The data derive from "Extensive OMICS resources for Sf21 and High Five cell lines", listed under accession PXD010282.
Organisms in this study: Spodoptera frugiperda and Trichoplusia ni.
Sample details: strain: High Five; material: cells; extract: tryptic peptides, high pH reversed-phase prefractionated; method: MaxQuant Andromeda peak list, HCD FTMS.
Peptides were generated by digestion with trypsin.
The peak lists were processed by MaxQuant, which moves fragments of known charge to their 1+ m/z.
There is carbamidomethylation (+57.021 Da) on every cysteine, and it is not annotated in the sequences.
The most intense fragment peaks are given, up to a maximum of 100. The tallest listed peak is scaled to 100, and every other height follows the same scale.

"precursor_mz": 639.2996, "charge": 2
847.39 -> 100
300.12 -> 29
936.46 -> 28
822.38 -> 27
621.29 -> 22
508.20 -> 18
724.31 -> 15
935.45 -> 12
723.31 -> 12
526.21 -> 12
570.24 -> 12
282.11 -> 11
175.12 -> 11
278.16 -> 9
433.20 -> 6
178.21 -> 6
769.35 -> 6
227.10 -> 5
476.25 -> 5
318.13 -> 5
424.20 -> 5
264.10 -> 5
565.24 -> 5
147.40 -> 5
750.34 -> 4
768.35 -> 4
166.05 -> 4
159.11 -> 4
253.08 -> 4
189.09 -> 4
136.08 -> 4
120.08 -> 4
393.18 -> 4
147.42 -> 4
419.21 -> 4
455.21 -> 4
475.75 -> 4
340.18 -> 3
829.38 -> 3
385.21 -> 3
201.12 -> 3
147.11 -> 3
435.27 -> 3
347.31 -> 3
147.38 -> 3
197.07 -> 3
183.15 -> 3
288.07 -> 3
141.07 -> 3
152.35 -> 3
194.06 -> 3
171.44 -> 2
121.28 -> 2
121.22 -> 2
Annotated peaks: 847.39 = y7+, 300.12 = b3-H2O+, 621.29 = y5+, 508.20 = y4+, 570.24 = internal-PELN[Deamidated]D, 278.16 = y2+, 227.10 = internal-PE, 318.13 = b3+, 424.20 = y7++, 750.34 = y6+, 189.09 = a2+, 393.18 = y3+, 829.38 = y7-H2O+, 147.11 = y1+
Assignment: ESTIPELN[Deamidated]DMK, probability 0.98
PTMs: deamidation on N8
Monoisotopic mass: 1276.5857 Da
Error: -0.8 ppm
Intensity explained: 48%
Cleavages seen: 8 of 10
Neutral mass: 1276.585 Da
Stretches of unproven order: E1-T3